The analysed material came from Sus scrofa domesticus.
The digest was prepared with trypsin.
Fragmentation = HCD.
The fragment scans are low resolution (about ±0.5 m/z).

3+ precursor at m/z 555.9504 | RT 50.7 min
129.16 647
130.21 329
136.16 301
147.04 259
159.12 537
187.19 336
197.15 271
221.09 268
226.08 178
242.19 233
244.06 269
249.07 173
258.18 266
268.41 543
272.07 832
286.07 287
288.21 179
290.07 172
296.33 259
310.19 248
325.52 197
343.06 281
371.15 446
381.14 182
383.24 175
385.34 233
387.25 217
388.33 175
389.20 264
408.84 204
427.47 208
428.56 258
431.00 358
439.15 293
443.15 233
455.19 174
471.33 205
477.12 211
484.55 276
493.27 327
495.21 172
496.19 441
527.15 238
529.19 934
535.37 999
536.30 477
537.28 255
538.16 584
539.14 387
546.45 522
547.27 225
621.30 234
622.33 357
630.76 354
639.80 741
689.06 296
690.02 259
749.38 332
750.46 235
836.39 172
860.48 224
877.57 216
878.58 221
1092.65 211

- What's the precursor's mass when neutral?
  Computed: 1664.829 Da. Method: (m/z − 1.00728) × 3.

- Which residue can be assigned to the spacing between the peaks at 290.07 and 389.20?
  Measured gap 99.13 versus residue mass 99.07: a match to valine (V).

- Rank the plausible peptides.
  EC[Carbamidomethyl]VWTLQVDPKYK
Assignment confidence: 0.99

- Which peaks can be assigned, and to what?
  y4 at 535.37 | b2-H2O at 272.07 | y10 2+ at 639.80 | y1-H2O at 129.16 | y4 2+ at 268.41 | W immonium at 159.12 | y9 2+ at 546.45 | y4 M+1 at 536.30 | b3-H2O at 371.15 | y8 2+ at 496.19 | y6 at 749.38 | Y immonium at 136.16 | y11 2+ at 689.06 | y7 2+ at 439.15 | b3 at 389.20 | y1 at 147.04 | y2 at 310.19 | y7 at 877.57 | b2 at 290.07

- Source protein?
  Major seminal plasma glycoprotein PSP-I (P35495), residues 50 to 62 (not unique: other genes encoding it, 5).

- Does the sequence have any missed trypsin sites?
  Yes; the enzyme missed 1, after K11.